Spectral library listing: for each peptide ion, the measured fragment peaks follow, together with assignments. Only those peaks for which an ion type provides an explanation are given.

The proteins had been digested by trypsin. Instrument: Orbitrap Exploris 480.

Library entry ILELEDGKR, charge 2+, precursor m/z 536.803
  m/z 846.431 (I 999) (y7)
  m/z 959.515 (I 495) (y8)
  m/z 717.389 (I 450) (y6)
  m/z 199.181 (I 352) (a2)
  m/z 828.421 (I 264) (y7-H2O)
  m/z 604.305 (I 198) (y5)
  m/z 175.119 (I 180) (y1)
  m/z 227.176 (I 169) (b2)
  m/z 360.236 (I 169) (y3)
  m/z 1072.597 (I 145) (precursor)
  m/z 475.262 (I 89) (y4)
  m/z 243.134 (I 75) (internal LE)
  m/z 215.139 (I 69) (internal LE-CO)
  m/z 356.218 (I 59) (b3)
Posterior probability: 99%

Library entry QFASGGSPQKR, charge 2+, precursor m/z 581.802
  m/z 887.469 (I 999) (y9)
  m/z 816.431 (I 920) (y8)
  m/z 729.400 (I 536) (y7)
  m/z 528.325 (I 215) (y4)
  m/z 248.140 (I 195) (a2)
  m/z 672.378 (I 187) (y6)
  m/z 1034.537 (I 171) (y10)
  m/z 1162.597 (I 116) (precursor)
  m/z 258.124 (I 103) (b2-H2O)
  m/z 276.134 (I 97) (b2)
  m/z 175.119 (I 86) (y1)
  m/z 615.357 (I 83) (y5)
  m/z 347.172 (I 76) (b3)
  m/z 330.144 (I 76) (b3-NH3)
  m/z 329.161 (I 54) (b3-H2O)
  m/z 869.459 (I 50) (y9-H2O)
  m/z 259.109 (I 46) (b2-NH3)
  m/z 870.443 (I 41) (y9-NH3)
  m/z 799.409 (I 35) (y8-NH3)
  m/z 120.081 (I 34) (immonium F)
  m/z 417.175 (I 26) (b4-NH3)
  m/z 970.475 (I 25) (b10-H2O)
  m/z 798.421 (I 25) (y8-H2O)
  m/z 131.081 (I 24) (internal AS-CO)
  m/z 399.715 (I 22) (y8-H2O^2)
  m/z 712.377 (I 21) (y7-NH3)
  m/z 303.214 (I 20) (y2)
  m/z 711.388 (I 19) (y7-H2O)
  m/z 416.194 (I 17) (b4-H2O)
  m/z 354.213 (I 17) (internal PQK)
  m/z 511.299 (I 17) (y4-NH3)
  m/z 159.076 (I 15) (internal AS)
  m/z 226.119 (I 14) (internal PQ)
  m/z 531.219 (I 14) (b6-NH3)
  m/z 617.269 (I 12) (b7-H2O)
Posterior probability: 99%

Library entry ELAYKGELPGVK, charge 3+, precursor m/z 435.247
  m/z 400.255 (I 999) (y4)
  m/z 699.403 (I 683) (y7)
  m/z 827.498 (I 682) (y8)
  m/z 129.102 (I 593) (y1-H2O)
  m/z 1061.598 (I 365) (y10)
  m/z 773.382 (I 337) (b7-H2O)
  m/z 136.076 (I 328) (immonium Y)
  m/z 990.560 (I 234) (y9)
  m/z 215.139 (I 215) (a2)
  m/z 147.113 (I 176) (y1)
  m/z 207.113 (I 153) (internal AY-CO)
  m/z 810.471 (I 141) (y8-NH3)
  m/z 155.081 (I 131) (internal PG)
  m/z 303.203 (I 126) (y3)
  m/z 513.339 (I 104) (y5)
  m/z 254.150 (I 102) (internal PGV)
  m/z 246.181 (I 94) (y2)
  m/z 644.338 (I 76) (b6-H2O)
  m/z 292.166 (I 74) (internal YK)
  m/z 130.086 (I 73) (y1-NH3)
  m/z 681.393 (I 72) (y7-H2O)
  m/z 315.167 (I 55) (internal KGE)
  m/z 225.124 (I 53) (b2-H2O)
  m/z 662.348 (I 52) (b6)
  m/z 235.108 (I 52) (internal AY)
  m/z 478.228 (I 42) (internal YKGE)
  m/z 428.249 (I 36) (internal KGEL)
  m/z 642.382 (I 36) (y6)
  m/z 459.223 (I 25) (b4-H2O)
  m/z 382.244 (I 24) (y4-H2O)
  m/z 521.271 (I 21) (b10-NH3^2)
Posterior probability: 99%

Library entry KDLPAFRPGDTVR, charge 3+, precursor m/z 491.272
  m/z 1115.594 (I 999) (y10)
  m/z 1343.705 (I 767) (y12)
  m/z 1228.678 (I 597) (y11)
  m/z 1098.568 (I 139) (y10-NH3)
  m/z 644.335 (I 101) (y6)
  m/z 375.235 (I 93) (y3)
  m/z 1471.791 (I 86) (precursor)
  m/z 175.119 (I 83) (y1)
  m/z 1018.542 (I 70) (y9)
  m/z 227.103 (I 54) (b2-NH3)
  m/z 1001.515 (I 31) (y9-NH3)
  m/z 357.213 (I 29) (b3)
  m/z 1326.688 (I 28) (y12-NH3)
  m/z 930.480 (I 28) (y8-NH3)
  m/z 201.123 (I 27) (internal TV)
  m/z 244.129 (I 27) (b2)
  m/z 226.119 (I 24) (b2-H2O)
  m/z 947.508 (I 20) (y8)
  m/z 339.202 (I 18) (b3-H2O)
  m/z 155.081 (I 18) (internal PG)
  m/z 120.081 (I 17) (immonium F)
  m/z 340.187 (I 15) (b3-NH3)
  m/z 663.356 (I 11) (y12-H2O^2)
  m/z 158.092 (I 11) (y1-NH3)
  m/z 183.113 (I 10) (internal TV-H2O)
Posterior probability: 99%

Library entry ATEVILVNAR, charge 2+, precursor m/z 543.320
  m/z 685.435 (I 999) (y6)
  m/z 572.351 (I 682) (y5)
  m/z 784.503 (I 483) (y7)
  m/z 913.546 (I 366) (y8)
  m/z 459.267 (I 290) (y4)
  m/z 284.124 (I 281) (b3-H2O)
  m/z 155.081 (I 175) (b2-H2O)
  m/z 302.135 (I 165) (b3)
  m/z 360.199 (I 114) (y3)
  m/z 173.092 (I 111) (b2)
  m/z 401.203 (I 103) (b4)
  m/z 175.119 (I 95) (y1)
  m/z 145.097 (I 90) (a2)
  m/z 201.123 (I 79) (internal EV-CO)
  m/z 373.208 (I 53) (a4)
  m/z 343.173 (I 48) (y3-NH3)
  m/z 229.118 (I 47) (internal EV)
  m/z 231.098 (I 45) (internal TE)
  m/z 330.166 (I 40) (internal TEV)
  m/z 895.534 (I 40) (y8-H2O)
  m/z 383.193 (I 35) (b4-H2O)
  m/z 185.165 (I 33) (internal VI-CO)
  m/z 199.180 (I 32) (internal IL-CO)
  m/z 227.176 (I 30) (internal IL)
  m/z 213.160 (I 29) (internal VI)
  m/z 442.240 (I 28) (y4-NH3)
Posterior probability: 99%

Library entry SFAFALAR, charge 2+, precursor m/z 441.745
  m/z 120.081 (I 999) (immonium F)
  m/z 648.382 (I 484) (y6)
  m/z 207.113 (I 470) (a2)
  m/z 175.119 (I 387) (y1)
  m/z 359.240 (I 362) (y3)
  m/z 235.108 (I 280) (b2)
  m/z 577.344 (I 226) (y5)
  m/z 430.277 (I 131) (y4)
  m/z 246.157 (I 79) (y2)
Posterior probability: 99%